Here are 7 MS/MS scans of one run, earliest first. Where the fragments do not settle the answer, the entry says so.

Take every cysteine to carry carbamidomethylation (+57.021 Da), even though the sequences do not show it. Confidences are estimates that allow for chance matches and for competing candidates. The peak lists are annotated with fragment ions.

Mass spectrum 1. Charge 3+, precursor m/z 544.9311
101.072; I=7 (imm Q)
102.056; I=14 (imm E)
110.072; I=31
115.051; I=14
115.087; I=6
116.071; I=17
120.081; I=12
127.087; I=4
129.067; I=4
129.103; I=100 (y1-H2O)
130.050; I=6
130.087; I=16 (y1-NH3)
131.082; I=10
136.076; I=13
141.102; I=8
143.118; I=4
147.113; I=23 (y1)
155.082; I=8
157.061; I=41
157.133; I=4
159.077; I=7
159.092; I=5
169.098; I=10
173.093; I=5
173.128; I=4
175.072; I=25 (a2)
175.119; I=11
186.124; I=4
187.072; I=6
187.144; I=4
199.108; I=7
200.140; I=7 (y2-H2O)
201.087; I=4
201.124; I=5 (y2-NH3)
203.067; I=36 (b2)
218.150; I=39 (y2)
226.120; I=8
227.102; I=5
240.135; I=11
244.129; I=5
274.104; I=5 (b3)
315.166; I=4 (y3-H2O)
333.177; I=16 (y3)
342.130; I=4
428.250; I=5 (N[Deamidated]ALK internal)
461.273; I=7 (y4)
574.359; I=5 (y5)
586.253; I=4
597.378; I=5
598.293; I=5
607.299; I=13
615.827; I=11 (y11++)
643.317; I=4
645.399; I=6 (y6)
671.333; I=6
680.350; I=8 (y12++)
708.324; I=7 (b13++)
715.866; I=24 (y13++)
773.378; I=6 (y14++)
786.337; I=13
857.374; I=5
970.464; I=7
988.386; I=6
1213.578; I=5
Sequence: SDAEQRGEN[Deamidated]ALKDAK [65%]; SDAEQ[Deamidated]RGENALKDAK [30%]
The fragments leave the site open.
Protein's organism: Homo sapiens

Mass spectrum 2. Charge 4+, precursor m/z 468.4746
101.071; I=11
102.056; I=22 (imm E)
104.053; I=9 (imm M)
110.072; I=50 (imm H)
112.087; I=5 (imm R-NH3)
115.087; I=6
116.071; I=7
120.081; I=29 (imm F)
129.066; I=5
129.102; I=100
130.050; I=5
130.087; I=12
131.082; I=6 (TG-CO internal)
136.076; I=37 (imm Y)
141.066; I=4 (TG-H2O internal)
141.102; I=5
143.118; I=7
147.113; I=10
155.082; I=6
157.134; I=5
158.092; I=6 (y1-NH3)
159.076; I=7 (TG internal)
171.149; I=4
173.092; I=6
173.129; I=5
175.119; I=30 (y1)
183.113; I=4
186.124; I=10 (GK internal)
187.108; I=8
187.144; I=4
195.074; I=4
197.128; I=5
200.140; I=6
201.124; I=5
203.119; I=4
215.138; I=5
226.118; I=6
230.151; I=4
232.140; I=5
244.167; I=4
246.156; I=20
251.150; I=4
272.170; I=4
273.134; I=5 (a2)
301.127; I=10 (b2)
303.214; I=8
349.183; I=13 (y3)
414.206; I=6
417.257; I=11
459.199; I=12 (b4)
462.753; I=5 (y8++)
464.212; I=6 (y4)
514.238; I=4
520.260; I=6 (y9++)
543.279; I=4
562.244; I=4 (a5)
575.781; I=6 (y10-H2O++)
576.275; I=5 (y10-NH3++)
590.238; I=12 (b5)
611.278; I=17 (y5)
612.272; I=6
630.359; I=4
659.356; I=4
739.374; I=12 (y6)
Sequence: HYTGMLEDGKKFDSSR [99%]
Mods: none
Stretches of unproven order: H1-Y2, T3-G4, L6-E7, G9-K10

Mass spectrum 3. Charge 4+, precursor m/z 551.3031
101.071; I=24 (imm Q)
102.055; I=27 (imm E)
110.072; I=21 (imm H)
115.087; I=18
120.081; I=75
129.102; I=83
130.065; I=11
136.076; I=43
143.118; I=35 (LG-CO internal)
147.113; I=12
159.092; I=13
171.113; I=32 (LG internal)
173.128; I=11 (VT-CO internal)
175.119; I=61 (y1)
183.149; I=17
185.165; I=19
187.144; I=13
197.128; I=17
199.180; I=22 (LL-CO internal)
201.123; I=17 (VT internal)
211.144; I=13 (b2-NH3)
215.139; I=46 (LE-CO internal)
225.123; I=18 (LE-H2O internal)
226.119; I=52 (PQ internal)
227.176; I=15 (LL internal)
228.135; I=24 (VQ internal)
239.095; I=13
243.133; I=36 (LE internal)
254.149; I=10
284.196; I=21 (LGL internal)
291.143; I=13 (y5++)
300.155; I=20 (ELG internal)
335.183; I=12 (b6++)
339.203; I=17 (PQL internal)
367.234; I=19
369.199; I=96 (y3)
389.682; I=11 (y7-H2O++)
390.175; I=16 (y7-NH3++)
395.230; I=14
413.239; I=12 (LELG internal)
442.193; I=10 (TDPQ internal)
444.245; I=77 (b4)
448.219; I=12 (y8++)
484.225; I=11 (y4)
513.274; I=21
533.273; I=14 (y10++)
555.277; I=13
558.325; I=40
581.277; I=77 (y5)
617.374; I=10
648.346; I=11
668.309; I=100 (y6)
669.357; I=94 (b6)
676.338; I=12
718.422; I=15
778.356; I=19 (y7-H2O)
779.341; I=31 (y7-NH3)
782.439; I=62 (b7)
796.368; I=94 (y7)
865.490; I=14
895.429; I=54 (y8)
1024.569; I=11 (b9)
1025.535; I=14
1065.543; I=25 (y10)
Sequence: KVTDPQLLELGLVQSPDGHR [99%]
Mods: none
Protein's organism: Homo sapiens
Stretches of unproven order: K1-D4, P5-Q6, L8-E9, G11-L12, G18-H19

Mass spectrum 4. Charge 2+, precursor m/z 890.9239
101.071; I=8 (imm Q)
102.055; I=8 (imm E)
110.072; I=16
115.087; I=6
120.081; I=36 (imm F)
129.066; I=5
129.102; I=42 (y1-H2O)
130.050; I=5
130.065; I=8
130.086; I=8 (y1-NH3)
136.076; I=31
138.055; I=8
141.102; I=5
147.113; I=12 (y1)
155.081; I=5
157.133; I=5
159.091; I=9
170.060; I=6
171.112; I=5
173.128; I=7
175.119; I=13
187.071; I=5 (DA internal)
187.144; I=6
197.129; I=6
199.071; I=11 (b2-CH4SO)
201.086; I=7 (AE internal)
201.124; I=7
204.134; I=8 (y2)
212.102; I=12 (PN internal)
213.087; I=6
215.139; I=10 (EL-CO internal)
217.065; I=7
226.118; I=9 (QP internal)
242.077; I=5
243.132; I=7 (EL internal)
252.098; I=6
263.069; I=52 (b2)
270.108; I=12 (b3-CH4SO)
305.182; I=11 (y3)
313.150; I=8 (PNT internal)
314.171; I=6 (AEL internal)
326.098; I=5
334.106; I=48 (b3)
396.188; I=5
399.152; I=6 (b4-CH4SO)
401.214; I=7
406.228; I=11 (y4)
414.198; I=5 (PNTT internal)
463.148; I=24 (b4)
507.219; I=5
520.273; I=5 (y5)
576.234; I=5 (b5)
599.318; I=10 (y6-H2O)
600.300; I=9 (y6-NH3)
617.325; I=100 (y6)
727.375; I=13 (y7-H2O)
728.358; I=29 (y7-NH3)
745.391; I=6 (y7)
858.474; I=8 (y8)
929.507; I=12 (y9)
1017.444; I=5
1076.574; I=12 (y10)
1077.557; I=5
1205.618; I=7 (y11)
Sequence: M[Oxidation]DAELEFAIQPNTTGK [99%]
Mods: oxidation on M1
Stretches of unproven order: M1-D2

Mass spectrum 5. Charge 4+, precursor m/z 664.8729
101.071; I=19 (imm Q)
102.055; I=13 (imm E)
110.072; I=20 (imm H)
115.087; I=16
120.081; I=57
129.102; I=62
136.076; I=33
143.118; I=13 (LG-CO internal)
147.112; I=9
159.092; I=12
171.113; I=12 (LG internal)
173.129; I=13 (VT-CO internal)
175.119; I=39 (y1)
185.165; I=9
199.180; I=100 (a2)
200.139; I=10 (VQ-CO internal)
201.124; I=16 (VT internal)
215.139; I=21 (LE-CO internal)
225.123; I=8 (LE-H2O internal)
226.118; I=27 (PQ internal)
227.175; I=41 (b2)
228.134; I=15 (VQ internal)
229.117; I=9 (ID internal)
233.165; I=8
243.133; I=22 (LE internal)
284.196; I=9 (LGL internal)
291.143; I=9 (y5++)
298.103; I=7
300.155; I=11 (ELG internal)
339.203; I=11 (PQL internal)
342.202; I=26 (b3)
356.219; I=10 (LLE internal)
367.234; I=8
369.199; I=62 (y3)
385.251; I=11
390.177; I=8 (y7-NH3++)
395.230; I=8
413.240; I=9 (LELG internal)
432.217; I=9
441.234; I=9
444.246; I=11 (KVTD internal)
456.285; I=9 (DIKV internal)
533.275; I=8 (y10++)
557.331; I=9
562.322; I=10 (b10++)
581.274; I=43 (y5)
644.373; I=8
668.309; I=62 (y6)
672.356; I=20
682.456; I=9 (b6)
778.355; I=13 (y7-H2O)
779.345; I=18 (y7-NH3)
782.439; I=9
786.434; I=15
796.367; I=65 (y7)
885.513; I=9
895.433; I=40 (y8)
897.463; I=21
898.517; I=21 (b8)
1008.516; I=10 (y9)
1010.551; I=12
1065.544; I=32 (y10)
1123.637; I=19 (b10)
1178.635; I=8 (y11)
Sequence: IIDIKVTDPQLLELGLVQSPDGHR [99%]
Mods: none
Protein's organism: Homo sapiens
Stretches of unproven order: I4-V6, T7-D8, P9-Q10, L11-E13, P20-D21, G22-H23

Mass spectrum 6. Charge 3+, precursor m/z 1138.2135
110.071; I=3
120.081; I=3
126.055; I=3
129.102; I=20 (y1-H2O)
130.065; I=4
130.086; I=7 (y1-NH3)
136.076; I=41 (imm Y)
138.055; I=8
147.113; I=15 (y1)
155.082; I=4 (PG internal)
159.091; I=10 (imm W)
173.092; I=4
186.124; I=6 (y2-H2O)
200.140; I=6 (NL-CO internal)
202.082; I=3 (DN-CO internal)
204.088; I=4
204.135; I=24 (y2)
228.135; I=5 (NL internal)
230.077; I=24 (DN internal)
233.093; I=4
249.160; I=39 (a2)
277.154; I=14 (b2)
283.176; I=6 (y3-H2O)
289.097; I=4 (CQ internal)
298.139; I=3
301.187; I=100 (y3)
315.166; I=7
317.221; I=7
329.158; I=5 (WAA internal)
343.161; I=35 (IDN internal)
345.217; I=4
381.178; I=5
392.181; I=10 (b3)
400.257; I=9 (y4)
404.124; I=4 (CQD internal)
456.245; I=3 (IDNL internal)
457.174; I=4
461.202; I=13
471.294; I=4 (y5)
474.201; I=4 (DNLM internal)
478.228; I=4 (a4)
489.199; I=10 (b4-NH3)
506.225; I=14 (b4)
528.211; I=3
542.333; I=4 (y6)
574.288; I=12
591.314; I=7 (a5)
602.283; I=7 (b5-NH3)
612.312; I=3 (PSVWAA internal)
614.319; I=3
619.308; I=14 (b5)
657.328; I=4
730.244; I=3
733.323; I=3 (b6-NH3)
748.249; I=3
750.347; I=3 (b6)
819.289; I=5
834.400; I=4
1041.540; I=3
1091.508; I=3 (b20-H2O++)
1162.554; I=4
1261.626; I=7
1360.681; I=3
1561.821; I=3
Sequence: YIDNLMADGTCQDAAIVGYKDSPSVWAAVPGK [90%]
Mods: only the fixed ones
Protein's organism: Homo sapiens
Stretches of unproven order: Y1-I2, A7-W26

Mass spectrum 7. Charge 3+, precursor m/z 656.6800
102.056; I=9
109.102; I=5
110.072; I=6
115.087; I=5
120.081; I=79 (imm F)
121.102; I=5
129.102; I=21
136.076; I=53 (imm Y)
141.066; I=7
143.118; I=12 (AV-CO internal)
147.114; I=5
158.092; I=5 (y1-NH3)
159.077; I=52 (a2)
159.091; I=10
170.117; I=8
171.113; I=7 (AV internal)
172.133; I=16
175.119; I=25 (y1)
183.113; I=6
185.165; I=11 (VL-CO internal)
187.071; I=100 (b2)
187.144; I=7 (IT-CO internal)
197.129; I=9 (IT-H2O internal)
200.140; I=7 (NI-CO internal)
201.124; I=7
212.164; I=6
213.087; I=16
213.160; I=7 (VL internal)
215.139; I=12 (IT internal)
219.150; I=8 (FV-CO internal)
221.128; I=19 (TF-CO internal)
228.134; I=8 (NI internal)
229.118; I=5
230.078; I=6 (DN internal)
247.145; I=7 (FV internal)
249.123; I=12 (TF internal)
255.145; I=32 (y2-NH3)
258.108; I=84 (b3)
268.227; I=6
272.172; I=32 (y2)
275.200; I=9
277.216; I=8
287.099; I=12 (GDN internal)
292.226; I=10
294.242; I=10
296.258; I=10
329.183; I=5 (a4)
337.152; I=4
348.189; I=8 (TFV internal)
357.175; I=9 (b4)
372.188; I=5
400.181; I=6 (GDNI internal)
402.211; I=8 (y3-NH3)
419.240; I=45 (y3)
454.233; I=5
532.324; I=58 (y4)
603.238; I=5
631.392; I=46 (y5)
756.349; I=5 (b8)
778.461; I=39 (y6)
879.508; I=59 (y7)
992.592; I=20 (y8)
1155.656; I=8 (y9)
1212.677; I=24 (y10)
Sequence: DAAVGDNIGYITFVLFPR [99%]
Mods: none
Protein's organism: Homo sapiens
Stretches of unproven order: D1-A2, G5-I8

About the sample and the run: The sample is from Homo sapiens. Fragmentation used: HCD.